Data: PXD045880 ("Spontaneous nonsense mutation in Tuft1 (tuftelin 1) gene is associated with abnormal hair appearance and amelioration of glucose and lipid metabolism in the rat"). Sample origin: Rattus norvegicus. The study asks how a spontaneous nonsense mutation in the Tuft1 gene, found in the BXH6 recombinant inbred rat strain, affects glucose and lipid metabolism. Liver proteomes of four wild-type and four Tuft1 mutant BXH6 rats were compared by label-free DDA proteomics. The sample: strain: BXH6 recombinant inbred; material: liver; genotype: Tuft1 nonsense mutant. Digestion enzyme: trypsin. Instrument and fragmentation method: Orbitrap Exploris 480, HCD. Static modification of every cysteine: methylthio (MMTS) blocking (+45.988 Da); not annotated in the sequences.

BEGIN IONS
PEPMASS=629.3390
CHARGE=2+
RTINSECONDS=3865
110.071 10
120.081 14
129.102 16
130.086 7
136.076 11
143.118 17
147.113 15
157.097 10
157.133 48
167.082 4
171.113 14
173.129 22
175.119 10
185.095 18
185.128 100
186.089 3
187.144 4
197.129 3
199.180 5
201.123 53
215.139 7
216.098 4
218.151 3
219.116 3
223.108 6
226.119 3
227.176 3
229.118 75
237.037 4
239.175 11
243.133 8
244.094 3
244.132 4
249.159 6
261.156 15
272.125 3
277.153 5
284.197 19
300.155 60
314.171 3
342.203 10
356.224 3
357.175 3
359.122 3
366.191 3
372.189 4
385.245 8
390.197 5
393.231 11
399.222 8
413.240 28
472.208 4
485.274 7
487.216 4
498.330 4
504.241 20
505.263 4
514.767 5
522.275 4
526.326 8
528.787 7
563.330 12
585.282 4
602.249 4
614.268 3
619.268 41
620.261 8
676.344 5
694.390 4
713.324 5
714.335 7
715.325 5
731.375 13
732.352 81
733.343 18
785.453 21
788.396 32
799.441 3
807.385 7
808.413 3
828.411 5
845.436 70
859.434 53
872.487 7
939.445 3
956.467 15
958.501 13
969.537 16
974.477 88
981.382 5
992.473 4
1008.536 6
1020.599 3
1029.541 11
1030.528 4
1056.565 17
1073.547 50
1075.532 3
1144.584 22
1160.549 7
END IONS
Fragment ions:
147.113 → y1
261.156 → y2
390.197 → y3
504.241 → y4
619.268 → y5
732.352 → y6
845.436 → y7
974.477 → y8
1073.547 → y9
1144.584 → y10
185.128 → b2
284.197 → b3
413.240 → b4
526.326 → b5
129.102 → y1-18
130.086 → y1-17
244.132 → y2-17
372.189 → y3-18
487.216 → y4-17
714.335 → y6-18
715.325 → y6-17
828.411 → y7-17
956.467 → y8-18
157.133 → a2
385.245 → a4
498.330 → a5
143.118 → internal AV-28
171.113 → internal AV
199.180 → internal IL-28
201.123 → internal VE-28
215.139 → internal EI-28
216.098 → internal NE-28
227.176 → internal IL
229.118 → internal VE
243.133 → internal EI
244.094 → internal NE
300.155 → internal AVE
342.203 → internal VEI
359.122 → internal DNE
Likeliest peptide: LAVEILDNENK - near certain, 99%
Modified residues: none; Calculated mass: 1256.6612 Da; Precursor error: +1.8 ppm; Share of listed intensity explained: 65%; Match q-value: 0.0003; Neutral mass: 1256.663 Da